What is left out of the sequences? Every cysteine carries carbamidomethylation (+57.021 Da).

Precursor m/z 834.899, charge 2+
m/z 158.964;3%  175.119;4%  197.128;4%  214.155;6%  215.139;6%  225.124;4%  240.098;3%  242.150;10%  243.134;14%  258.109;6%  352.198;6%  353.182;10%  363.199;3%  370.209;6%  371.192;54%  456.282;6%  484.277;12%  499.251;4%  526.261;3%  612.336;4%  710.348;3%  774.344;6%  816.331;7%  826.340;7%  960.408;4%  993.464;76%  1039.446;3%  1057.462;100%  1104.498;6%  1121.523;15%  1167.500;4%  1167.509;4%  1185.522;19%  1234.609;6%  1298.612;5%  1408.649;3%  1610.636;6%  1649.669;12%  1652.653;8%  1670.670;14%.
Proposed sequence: LEQIQPGETM(+15.99)YSTR
Estimated confidence: 0.99
PTMs: oxidation on M10; Calculated monoisotopic mass: 1667.7825 Da; Intensity explained: 84%; Protein: Beta propeller domain containing protein (NVIE_002220, A0A060HML7); Protein positions: 518-531; Neutral mass: 1667.783 Da
Assigned peaks:
175.12,y1
214.16,internal-QI-28
215.14,a2
225.12,b2-18
240.10,internal-EQ-18
242.15,internal-QI
243.13,b2
258.11,internal-EQ
353.18,b3-18
363.20,y3
370.21,internal-QIQ
371.19,b3
456.28,a4
484.28,b4
499.25,internal-EQIQ
526.26,y4
612.34,b5
710.35,y6-64
774.34,y6
960.41,y8
993.46,y9-64
1039.45,y9-18
1057.46,y9
1121.52,y10-64
1167.51,y10-18
1185.52,y10
1234.61,y11-64
1298.61,y11
1408.65,y12-18

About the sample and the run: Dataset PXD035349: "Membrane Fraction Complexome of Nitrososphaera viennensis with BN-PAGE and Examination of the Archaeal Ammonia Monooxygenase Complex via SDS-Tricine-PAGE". Sample origin: Nitrososphaera viennensis EN76. The sample: strain: EN76; material: membrane fraction; medium: freshwater medium with ammonium chloride and pyruvate; setting: continuous bioreactor culture; extract: n-dodecyl-beta-D-maltoside solubilised membrane proteins, gel bands. The proteins had been digested by trypsin. Data were collected on Q Exactive HF. These are deconvoluted peaks, so an ion of higher charge, the precursor included, can appear at its 1+ m/z.